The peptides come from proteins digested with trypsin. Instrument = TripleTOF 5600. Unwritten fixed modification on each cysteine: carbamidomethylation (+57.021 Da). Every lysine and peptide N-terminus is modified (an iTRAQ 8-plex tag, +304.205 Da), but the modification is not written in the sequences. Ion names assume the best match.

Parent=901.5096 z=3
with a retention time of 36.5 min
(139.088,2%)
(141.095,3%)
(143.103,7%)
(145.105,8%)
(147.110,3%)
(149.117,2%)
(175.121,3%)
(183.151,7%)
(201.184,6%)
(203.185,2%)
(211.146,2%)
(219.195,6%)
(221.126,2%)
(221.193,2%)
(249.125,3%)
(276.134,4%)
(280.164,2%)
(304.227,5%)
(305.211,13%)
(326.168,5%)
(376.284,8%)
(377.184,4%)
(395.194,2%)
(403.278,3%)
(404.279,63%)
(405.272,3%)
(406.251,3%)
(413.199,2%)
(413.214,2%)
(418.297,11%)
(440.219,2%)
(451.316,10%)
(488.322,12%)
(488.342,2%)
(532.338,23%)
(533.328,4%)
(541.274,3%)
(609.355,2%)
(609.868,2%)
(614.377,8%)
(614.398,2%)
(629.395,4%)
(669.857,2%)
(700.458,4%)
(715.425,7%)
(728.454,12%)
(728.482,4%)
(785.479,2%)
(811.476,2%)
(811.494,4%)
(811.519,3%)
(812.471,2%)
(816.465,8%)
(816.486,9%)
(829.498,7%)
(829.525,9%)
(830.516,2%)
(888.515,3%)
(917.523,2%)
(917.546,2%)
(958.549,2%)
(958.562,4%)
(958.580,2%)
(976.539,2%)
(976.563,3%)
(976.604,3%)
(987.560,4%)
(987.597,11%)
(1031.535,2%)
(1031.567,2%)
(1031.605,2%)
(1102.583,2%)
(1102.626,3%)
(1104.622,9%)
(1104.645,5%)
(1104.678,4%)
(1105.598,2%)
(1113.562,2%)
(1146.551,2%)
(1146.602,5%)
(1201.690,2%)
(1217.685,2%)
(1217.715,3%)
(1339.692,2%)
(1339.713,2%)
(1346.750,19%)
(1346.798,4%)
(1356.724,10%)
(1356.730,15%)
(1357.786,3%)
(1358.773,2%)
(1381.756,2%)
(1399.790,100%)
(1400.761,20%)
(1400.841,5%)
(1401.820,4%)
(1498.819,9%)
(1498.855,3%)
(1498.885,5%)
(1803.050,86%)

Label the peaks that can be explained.
451.316 [y1 +K] | 614.377 [y2 +Y] | 715.425 [y3 +T] | 816.486 [y4 +T] | 917.523 [y5 +T] | 1031.567 [y6 +N] | 1146.602 [y7 +D] | 1356.730 [y9 +PI] | 418.297 [b1 +I] | 532.338 [b2 +N] | 629.395 [b3 +P] | 728.454 [b4 +V] | 829.498 [b5 +T] | 976.563 [b6 +F] | 1104.645 [b7 +Q] | 1217.715 [b8 +L] | 1346.750 [b9 +E] | 1339.713 [y9-NH3] | 669.857 [y9-H2O++] | 811.494 [b5-H2O] | 812.471 [b5-NH3] | 958.562 [b6-H2O] | 326.168 [int. PID] | 305.211 [tag ion]

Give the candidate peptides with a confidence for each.
INPVTFQLEPIDNTTTYK
Match probability: 99%

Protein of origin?
Patatin (Ahy_Scaffold1g107416, A0A444WVN5), residues 363 to 380.

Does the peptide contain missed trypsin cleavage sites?
Count: 0.

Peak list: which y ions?
y1, y2, y3, y4, y5, y6, y7 and y9.